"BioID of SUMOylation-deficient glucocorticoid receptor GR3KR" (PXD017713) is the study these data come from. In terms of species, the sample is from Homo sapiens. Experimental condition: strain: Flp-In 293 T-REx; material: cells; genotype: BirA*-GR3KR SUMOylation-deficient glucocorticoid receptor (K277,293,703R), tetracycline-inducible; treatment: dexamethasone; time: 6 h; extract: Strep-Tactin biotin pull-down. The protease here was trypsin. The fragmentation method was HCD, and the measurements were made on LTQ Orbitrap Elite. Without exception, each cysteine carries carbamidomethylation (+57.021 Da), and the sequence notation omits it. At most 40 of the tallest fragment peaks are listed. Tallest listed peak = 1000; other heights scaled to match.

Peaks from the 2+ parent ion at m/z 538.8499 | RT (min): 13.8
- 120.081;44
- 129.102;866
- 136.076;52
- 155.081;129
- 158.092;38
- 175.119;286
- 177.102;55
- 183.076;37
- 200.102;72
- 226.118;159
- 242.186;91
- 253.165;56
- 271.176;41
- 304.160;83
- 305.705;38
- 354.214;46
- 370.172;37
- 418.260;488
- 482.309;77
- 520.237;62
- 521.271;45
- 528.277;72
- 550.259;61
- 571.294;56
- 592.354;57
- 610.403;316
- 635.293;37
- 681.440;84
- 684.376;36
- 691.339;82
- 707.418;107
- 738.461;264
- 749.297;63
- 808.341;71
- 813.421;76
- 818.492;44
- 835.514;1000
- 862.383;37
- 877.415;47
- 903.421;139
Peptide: LKPGAPLRPK (prob. 0.99)
Molecular formula: C50H89N15O11; Calculated mass: 1075.6866 Da; Share of listed intensity explained: 67%; Cleavages seen: 5 of 9; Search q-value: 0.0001; Taxon: Homo sapiens; Order not shown by the fragments: P6-K10
Peak annotations:
- 120.081;44 unassigned
- 129.102;866 y1-18
- 136.076;52 unassigned
- 155.081;129 int(PG)
- 158.092;38 unassigned
- 175.119;286 unassigned
- 177.102;55 unassigned
- 183.076;37 unassigned
- 200.102;72 unassigned
- 226.118;159 int(PGA)
- 242.186;91 b2
- 253.165;56 unassigned
- 271.176;41 unassigned
- 304.160;83 unassigned
- 305.705;38 y5^2
- 354.214;46 int(KPGA)
- 370.172;37 unassigned
- 418.260;488 y8^2
- 482.309;77 y9^2
- 520.237;62 unassigned
- 521.271;45 unassigned
- 528.277;72 unassigned
- 550.259;61 unassigned
- 571.294;56 unassigned
- 592.354;57 int(PGAPLR)
- 610.403;316 y5
- 635.293;37 unassigned
- 681.440;84 y6
- 684.376;36 unassigned
- 691.339;82 unassigned
- 707.418;107 unassigned
- 738.461;264 y7
- 749.297;63 unassigned
- 808.341;71 unassigned
- 813.421;76 unassigned
- 818.492;44 y8-17
- 835.514;1000 y8
- 862.383;37 unassigned
- 877.415;47 unassigned
- 903.421;139 unassigned